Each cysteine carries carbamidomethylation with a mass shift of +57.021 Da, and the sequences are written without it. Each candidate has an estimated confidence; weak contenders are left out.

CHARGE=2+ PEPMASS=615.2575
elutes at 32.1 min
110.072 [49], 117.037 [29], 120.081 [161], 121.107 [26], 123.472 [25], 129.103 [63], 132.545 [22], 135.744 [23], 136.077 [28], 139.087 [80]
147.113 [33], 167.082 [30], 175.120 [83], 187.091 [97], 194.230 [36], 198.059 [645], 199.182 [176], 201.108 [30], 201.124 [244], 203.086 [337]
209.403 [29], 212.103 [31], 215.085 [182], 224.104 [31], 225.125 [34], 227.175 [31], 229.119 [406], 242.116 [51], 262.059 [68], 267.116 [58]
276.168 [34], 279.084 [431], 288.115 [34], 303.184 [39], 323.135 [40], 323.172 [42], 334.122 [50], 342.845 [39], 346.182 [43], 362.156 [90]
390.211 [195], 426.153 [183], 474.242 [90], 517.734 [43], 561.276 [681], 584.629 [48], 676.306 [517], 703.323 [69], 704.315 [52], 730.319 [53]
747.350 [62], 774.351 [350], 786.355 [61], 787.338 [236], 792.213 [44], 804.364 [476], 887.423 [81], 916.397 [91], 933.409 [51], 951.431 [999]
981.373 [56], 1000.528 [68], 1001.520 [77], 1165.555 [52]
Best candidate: MM(+15.99)FQDGNGGTR (more likely than not, 65%); alternatively M(+15.99)MFQDGNGGTR (less likely, 30%)
Source protein: Choline transporter-like protein 5 (SLC44A5, Q8NCS7)
Species: Homo sapiens
Observed mass: 1228.500 Da
Fragment matches under the best match:
- Imm-F, 120.081
- y1, 175.120
- b2-CH4SO, 215.085
- y2, 276.168
- b2, 279.084
- b3-CH4SO, 362.156
- y4, 390.211
- b3, 426.153
- y6, 561.276
- y7, 676.306
- y8-H2O, 786.355
- y8-NH3, 787.338
- y8, 804.364
- y9, 951.431

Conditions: Source organism: Homo sapiens. Digest: trypsin. MS2 fragmentation method: HCD.